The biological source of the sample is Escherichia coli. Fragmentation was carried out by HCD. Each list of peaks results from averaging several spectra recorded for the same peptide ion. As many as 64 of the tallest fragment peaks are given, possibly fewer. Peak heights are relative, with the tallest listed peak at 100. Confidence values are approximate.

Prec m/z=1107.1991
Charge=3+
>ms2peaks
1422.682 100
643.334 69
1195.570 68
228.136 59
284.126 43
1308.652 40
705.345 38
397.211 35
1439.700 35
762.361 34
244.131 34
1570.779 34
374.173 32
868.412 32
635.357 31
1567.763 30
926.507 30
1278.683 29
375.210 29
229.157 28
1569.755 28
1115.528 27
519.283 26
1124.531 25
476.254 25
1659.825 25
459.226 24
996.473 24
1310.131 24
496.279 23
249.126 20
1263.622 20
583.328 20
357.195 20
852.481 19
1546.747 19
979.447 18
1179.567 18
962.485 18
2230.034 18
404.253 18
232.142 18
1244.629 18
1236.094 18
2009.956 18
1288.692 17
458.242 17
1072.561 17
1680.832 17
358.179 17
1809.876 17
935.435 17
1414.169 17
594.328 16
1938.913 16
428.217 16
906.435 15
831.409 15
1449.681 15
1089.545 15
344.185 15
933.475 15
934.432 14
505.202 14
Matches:
1. QVFTPEFLQGYAEEIQMLAQQYADDKEK, 0.99
PTMs: none
Formula: C149H223N35O49S
Share of listed intensity explained: 57%
Bonds covered: 20 of 27
Residues the ladder does not order: Q1-V2, P5-F7, G10-Y11, A23-D24, K26-K28
Fragment ions: b2 = 228.14; internal-DK = 244.13; internal-FT = 249.13; b3-H2O = 357.20; b3-NH3 = 358.18; internal-PEF = 374.17; b3 = 375.21; y3 = 404.25; b4-H2O = 458.24; b4-NH3 = 459.23; b4 = 476.25; y4 = 519.28; y6 = 705.35; b7-H2O = 831.41; y7 = 868.41; y8-NH3 = 979.45; y8 = 996.47; b9-H2O = 1072.56; y19++ = 1115.53; y9 = 1124.53; y20++ = 1179.57; y10 = 1195.57; y21++ = 1236.09; y11 = 1308.65; y24-NH3++ = 1414.17; y24++ = 1422.68; y12 = 1439.70; y26++ = 1546.75; y13 = 1567.76; y14 = 1680.83; y15 = 1809.88; y16 = 1938.91; y17 = 2009.96; y19 = 2230.03